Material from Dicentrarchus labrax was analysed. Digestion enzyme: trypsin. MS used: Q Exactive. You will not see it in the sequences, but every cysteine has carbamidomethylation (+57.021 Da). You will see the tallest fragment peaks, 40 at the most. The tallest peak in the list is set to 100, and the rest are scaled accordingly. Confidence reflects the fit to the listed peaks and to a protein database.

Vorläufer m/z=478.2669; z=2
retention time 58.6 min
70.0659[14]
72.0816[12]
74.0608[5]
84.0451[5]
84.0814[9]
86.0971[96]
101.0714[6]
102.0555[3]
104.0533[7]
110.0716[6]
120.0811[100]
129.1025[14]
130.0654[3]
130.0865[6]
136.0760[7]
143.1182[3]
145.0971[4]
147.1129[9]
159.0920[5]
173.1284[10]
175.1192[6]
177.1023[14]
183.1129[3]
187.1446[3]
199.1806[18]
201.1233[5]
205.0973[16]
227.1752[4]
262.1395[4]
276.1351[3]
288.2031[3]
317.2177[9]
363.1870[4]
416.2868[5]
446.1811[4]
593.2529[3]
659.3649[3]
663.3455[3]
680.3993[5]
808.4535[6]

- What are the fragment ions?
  {"147.11": "y1", "317.22": "y3", "416.29": "y4", "680.40": "y6", "808.45": "y8", "205.10": "b2", "276.14": "b3", "129.10": "y1-H2O", "130.09": "y1-NH3", "177.10": "a2", "72.08": "immonium V", "74.06": "immonium T", "84.08": "immonium K-NH3", "86.10": "immonium L/I", "120.08": "immonium F", "136.08": "immonium Y"}

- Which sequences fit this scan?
  FGATYVGLK - 99%

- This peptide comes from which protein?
  Translocase of outer mitochondrial membrane 40 homolog, like (tomm40l, A0A8P4K3Y4), residues 111 to 119.